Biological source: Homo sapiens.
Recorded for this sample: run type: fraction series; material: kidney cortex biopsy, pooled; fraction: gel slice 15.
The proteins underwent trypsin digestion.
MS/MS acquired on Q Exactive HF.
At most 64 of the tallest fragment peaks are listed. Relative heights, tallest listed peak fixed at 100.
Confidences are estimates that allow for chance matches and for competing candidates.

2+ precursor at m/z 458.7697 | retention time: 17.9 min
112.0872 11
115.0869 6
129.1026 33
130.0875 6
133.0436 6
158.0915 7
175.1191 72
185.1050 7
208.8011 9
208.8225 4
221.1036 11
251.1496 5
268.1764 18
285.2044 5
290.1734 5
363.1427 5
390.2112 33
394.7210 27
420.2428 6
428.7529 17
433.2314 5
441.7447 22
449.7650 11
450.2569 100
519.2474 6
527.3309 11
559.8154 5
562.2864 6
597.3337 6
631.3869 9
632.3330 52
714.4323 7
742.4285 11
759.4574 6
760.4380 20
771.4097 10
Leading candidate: KRLESQR
Certainty: 99%
Close rivals: nothing close
Chemical formula: C37H69N15O12 | Calculated mass: 915.5250 Da | Matched intensity: 66% | Cleavages seen: 5 of 6 | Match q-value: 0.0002 | Organism: Homo sapiens
Interpreted peaks:
450.2569	prec-NH3^2
175.1191	y1
632.3330	y5
390.2112	y3
394.7210	y6^2
268.1764	b2-NH3
112.0872	immonium R-NH3
449.7650	prec-H2O^2
527.3309	b4
742.4285	b6
771.4097	y6-NH3
158.0915	y1-NH3
597.3337	b5-NH3
519.2474	y4
285.2044	b2